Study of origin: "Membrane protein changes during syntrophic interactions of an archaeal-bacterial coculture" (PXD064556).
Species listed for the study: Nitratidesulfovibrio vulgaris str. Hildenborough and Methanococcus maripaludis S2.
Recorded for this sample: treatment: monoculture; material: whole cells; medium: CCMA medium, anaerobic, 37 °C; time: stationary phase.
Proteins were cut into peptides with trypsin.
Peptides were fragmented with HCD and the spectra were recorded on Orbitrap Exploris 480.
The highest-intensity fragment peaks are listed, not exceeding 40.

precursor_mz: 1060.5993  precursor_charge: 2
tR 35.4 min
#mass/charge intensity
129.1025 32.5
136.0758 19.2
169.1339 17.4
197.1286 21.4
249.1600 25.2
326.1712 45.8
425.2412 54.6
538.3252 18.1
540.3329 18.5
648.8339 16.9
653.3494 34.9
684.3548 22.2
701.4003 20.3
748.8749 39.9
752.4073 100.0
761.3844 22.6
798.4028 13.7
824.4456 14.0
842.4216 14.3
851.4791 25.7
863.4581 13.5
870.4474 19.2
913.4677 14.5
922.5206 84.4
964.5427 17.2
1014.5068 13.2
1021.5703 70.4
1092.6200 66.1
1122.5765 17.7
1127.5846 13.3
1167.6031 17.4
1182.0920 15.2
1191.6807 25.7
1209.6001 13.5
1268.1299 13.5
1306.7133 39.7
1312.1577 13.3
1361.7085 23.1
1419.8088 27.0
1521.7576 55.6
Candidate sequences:
- YIPVEVIDVAGLVPDAHKGK [very high, 99%]
PTMs: none
Chemical formula: C98H158N24O28
Calculated monoisotopic mass: 2119.1677 Da
Error: +7.7 ppm
Backbone bonds with an ion: 11 of 19
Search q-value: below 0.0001
Source protein: GTP1/OBG family:ATP/GTP-binding site motif A (P-loop):TGS domain (MMP1122, Q6LY69)
Protein's organism: Methanococcus maripaludis
Precursor neutral mass: 2119.184 Da
Annotation: y1-H2O 129.10 | immonium Y 136.08 | internal PV-CO 169.13 | internal PV 197.13 | a2 249.16 | internal PVE 326.17 | internal PVEV 425.24 | internal PVEVI 538.33 | y5 540.33 | internal PVEVID 653.35 | b6 701.40 | y7 752.41 | y16²⁺ 824.45 | y8 851.48 | y18²⁺ 922.52 | y9 964.54 | y10 1021.57 | y11 1092.62 | y12 1191.68 | y13 1306.71 | y14 1419.81